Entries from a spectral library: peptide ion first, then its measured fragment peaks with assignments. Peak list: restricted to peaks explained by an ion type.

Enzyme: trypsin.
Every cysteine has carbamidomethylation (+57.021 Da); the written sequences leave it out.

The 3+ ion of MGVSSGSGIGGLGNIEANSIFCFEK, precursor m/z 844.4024
[189.069,372] [b2] [200.139,158] [internal-NI-CO]
[202.082,58] [internal-NS] [228.135,68] [internal-NI]
[243.136,122] [internal-IE] [258.145,162] [y2-H2O]
[276.155,135] [y2] [285.156,169] [internal-LGN]
[288.138,205] [b3] [308.107,181] [internal-FC]
[423.224,340] [y3] [437.148,131] [internal-CFE]
[583.252,587] [y4] [730.323,999] [y5]
[758.352,128] [b9-H2O] [776.364,193] [b9]
[890.400,183] [b11] [930.448,260] [y7]
[1003.500,81] [b12] [1044.485,485] [y8]
[1115.525,619] [y9] [1156.548,66] [b14-H2O]
[1157.530,62] [b14-NH3] [1174.552,269] [b14]
[1226.553,140] [y10-H2O] [1227.541,257] [y10-NH3]
[1244.562,740] [y10]
Conf.: 0.99

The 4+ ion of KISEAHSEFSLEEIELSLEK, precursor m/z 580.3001
[173.129,166] [internal-IS-CO] [201.123,243] [internal-IS]
[215.139,288] [internal-LE-CO] [217.082,102] [internal-SE]
[225.123,109] [internal-LE-H2O] [241.082,181] [internal-EE-H2O]
[243.134,357] [internal-LE] [258.144,237] [y2-H2O]
[259.092,225] [internal-EE] [276.155,298] [y2]
[312.155,142] [internal-ISE-H2O] [330.166,130] [internal-ISE]
[354.166,91] [internal-LEE-H2O] [372.176,54] [internal-LEE]
[389.241,206] [y3] [443.251,88] [internal-IELS]
[476.270,571] [y4] [589.356,642] [y5]
[666.358,53] [b6] [700.393,215] [y6-H2O]
[718.398,999] [y6] [831.486,300] [y7]
[882.436,81] [b8] [960.533,165] [y8]
[1029.498,95] [b9] [1116.531,113] [b10]
[1117.525,125] [b10 iso1] [1229.609,52] [b11]
Conf.: 0.99

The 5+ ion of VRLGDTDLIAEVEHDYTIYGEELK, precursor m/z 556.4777
[239.150,111] [b2-NH3] [253.091,67] [internal-HD]
[260.197,161] [y2] [316.114,146] [internal-GEE]
[371.226,83] [y3-H2O] [389.237,72] [y3]
[518.278,100] [y4] [541.302,404] [b5]
[575.300,999] [y5] [624.343,64] [b6-H2O]
[642.352,77] [b6] [738.365,178] [y6]
[757.386,78] [b7] [870.462,789] [b8]
[913.946,107] [b16²⁺] [955.471,229] [b17-H2O²⁺]
[964.467,104] [b17²⁺] [983.545,99] [b9]
[1663.819,227] [b15] [1795.832,157] [y15]
Conf.: 0.99

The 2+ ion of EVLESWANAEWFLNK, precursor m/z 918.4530
[129.102,191] [y1-H2O] [130.086,59] [y1-NH3]
[147.113,173] [y1] [159.092,290] [imm(W)]
[186.088,56] [internal-AN] [201.124,999] [a2]
[211.108,163] [b2-H2O] [215.139,133] [internal-LE-CO]
[229.118,939] [b2] [243.134,587] [internal-LE]
[244.131,164] [y2-NH3] [256.110,52] [internal-SW-H2O]
[261.156,570] [y2] [274.119,127] [internal-SW]
[312.155,167] [internal-LES-H2O] [324.192,329] [b3-H2O]
[330.167,218] [internal-LES] [342.202,250] [b3]
[374.239,335] [y3] [453.232,59] [b4-H2O]
[471.246,70] [b4] [521.308,471] [y4]
[540.266,61] [b5-H2O] [707.387,397] [y5]
[836.430,161] [y6] [907.468,224] [y7]
[1021.515,333] [y8] [1092.552,617] [y9]
[1278.625,205] [y10] [1365.647,301] [y11]
[1494.691,179] [y12]
Conf.: 0.99